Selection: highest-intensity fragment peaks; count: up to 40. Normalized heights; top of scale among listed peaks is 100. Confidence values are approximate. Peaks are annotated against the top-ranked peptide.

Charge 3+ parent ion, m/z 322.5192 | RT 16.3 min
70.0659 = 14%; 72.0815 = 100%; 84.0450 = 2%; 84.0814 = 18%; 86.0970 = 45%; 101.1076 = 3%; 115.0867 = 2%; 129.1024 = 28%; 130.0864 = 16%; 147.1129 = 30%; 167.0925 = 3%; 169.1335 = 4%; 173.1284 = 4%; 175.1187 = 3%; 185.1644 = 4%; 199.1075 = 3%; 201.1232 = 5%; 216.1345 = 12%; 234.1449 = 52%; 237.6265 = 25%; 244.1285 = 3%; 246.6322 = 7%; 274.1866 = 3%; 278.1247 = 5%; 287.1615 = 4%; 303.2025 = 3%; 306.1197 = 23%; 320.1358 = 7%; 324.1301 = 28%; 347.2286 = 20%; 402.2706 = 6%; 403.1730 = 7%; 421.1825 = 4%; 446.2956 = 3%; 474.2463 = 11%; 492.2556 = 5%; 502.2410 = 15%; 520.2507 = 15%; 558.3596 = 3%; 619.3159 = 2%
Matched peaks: 147.1129 (y1), 234.1449 (y2), 347.2286 (y3), 446.2956 (y4), 324.1301 (b2), 421.1825 (b3), 520.2507 (b4), 619.3159 (b5), 129.1024 (y1-18), 130.0864 (y1-17), 216.1345 (y2-18), 306.1197 (b2-18), 403.1730 (b3-18), 502.2410 (b4-18), 492.2556 (a4), 173.1284 (internal IS-28), 201.1232 (internal IS), 70.0659 (imm. P), 72.0815 (imm. V), 84.0450 (imm. E-18), 84.0814 (imm. K-17), 86.0970 (imm. L/I), 101.1076 (imm. K)
Top candidate: [Carbamidomethyl]-EHPVVISK (0.35) or EH[Carbamidomethyl]PVVISK (0.30) or E[Carbamidomethyl]HPVVISK (0.05)
Positional isomers that this scan does not fully resolve.
Observed mass: 964.536 Da

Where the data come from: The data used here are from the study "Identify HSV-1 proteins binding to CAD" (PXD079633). The sample was obtained from Homo sapiens. The sample: strain: HEK293T; material: cell lysate; genotype: overexpression of Flag-tagged CAD; treatment: HSV-1 infection. The protease used was trypsin. Which instrument and fragmentation? Q Exactive and HCD.